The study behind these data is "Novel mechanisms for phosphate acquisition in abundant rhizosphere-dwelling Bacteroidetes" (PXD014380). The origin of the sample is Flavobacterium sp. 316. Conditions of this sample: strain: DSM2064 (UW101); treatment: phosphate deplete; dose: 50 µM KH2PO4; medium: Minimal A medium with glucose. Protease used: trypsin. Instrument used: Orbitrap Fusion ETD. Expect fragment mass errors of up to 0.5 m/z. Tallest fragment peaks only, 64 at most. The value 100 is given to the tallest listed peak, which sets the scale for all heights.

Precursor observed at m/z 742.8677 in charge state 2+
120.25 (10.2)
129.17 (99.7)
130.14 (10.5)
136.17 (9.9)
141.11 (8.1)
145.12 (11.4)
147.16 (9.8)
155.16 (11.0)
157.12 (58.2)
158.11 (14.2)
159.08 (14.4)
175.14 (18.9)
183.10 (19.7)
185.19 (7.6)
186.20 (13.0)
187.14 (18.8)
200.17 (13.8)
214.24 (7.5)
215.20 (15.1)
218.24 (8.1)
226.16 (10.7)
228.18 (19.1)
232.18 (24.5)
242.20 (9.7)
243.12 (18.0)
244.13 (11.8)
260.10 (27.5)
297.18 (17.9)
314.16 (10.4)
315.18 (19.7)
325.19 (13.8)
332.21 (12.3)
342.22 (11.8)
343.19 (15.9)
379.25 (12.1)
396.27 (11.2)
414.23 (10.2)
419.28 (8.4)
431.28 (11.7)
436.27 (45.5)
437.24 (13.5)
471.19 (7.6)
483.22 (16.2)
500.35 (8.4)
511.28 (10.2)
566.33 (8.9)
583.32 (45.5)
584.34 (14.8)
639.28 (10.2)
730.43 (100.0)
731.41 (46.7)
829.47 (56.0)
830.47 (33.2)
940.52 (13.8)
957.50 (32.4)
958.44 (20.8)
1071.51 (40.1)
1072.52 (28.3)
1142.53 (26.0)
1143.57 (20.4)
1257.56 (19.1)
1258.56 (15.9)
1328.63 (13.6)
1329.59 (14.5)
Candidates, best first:
1. GLADGNQVFFGFGR	0.99
Mods: none | Molecular formula: C68H97N19O19 | Monoisotopic mass: 1483.7208 Da | Error: +0.0 ppm | Share of listed intensity explained: 54% | Cleavages seen: 10 of 13 | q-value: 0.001 | Protein match: TonB-dependent receptor (BWK62_03085, A0A246GDA2) | Position in protein: 907-920 | Precursor neutral mass: 1483.721 Da | Residues the ladder does not order: G1-A3, D4-G5
Fragment annotation: 120.25: imm F, 157.12: y1-H2O, 175.14: y1, 215.20: y2-NH3, 232.18: y2, 242.20: b3, 379.25: y3, 396.27: b5-H2O, 414.23: b5, 419.28: y4-NH3, 436.27: y4, 437.24: y4 isotope, 500.35: a6, 511.28: b6-NH3, 566.33: y5-NH3, 583.32: y5, 584.34: y5 isotope, 639.28: b7-NH3, 730.43: y6, 731.41: y6 isotope, 829.47: y7, 830.47: y7 isotope, 940.52: y8-NH3, 957.50: y8, 958.44: y8 isotope, 1071.51: y9, 1072.52: y9 isotope